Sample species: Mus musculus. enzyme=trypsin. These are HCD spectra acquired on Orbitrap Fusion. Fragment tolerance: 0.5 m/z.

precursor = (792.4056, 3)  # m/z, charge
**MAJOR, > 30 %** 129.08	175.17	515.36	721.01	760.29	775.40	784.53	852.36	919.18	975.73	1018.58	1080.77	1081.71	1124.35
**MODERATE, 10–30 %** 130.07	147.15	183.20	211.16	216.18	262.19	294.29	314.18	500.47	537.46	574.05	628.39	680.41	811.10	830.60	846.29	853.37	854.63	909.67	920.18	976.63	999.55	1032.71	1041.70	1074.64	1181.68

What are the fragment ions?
{"y1-H2O": 129.08, "y13^2": 760.29, "y19^3": 721.01, "y16^2": 919.18, "y19^2": 1080.77, "y17^2": 975.73, "y20^2": 1124.35, "b10 or b19^2": 1041.70, "y15^2": 854.63, "y1": 147.15, "y9": 1074.64, "b2": 216.18, "y7 or y15-NH3^2": 846.29, "y14^2": 811.10, "y2": 294.29, "b9-H2O": 909.67, "y3^2": 183.20}

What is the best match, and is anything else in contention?
KSPLIESTANMENNQPQKAFK (0.99)